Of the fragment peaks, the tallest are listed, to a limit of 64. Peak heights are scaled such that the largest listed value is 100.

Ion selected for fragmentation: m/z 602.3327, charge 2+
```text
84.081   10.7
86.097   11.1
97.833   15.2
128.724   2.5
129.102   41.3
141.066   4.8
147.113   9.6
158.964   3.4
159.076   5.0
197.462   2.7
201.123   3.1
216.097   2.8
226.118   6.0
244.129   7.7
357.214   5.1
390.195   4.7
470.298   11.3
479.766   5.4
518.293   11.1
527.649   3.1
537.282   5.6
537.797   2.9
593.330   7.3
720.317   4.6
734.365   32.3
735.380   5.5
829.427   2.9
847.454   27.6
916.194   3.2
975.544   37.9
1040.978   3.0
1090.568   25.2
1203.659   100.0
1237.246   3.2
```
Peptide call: IDKLTDKNEK - 99%
PTMs: none
Chemical formula: C51H90N14O19
Precursor mass error: +0.1 ppm
Intensity explained: 84%
Bond coverage: 7 of 9
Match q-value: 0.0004
Precursor neutral mass: 1202.651 Da
Residues whose order the peaks leave open: T5-D6, N8-E9
Peak labels: y1 at 147.113 | y3 at 390.195 | y4 at 518.293 | y6 at 734.365 | y7 at 847.454 | y8 at 975.544 | y9 at 1090.568 | b3 at 357.214 | b4 at 470.298 | y1-H2O at 129.102 | y7-H2O at 829.427 | y8-NH3++ at 479.766 | y9-NH3++ at 537.282 | a2 at 201.123 | precursor-H2O++ at 593.330 | precursor at 1203.659 | internal DK at 244.129 | Imm-K-NH3 at 84.081 | Imm-L/I at 86.097

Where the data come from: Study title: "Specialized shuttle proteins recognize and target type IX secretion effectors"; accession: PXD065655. Organism of origin: Flavobacterium johnsoniae. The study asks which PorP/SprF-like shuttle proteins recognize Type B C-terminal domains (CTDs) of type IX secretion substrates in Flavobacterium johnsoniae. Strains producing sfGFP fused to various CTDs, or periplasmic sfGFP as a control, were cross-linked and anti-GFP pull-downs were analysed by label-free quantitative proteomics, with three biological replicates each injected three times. Conditions of this sample: strain: CJ1827 (streptomycin-resistant derivative of ATCC 17061); material: cell lysate; medium: Casitone Yeast Extract (CYE); extract: anti-GFP co-immunoprecipitation after DSSO cross-linking. Proteolysis was carried out with trypsin. Instrument of acquisition: Q Exactive Plus. Processing: isotope clusters collapsed and converted to charge 1; other peaks left as measured.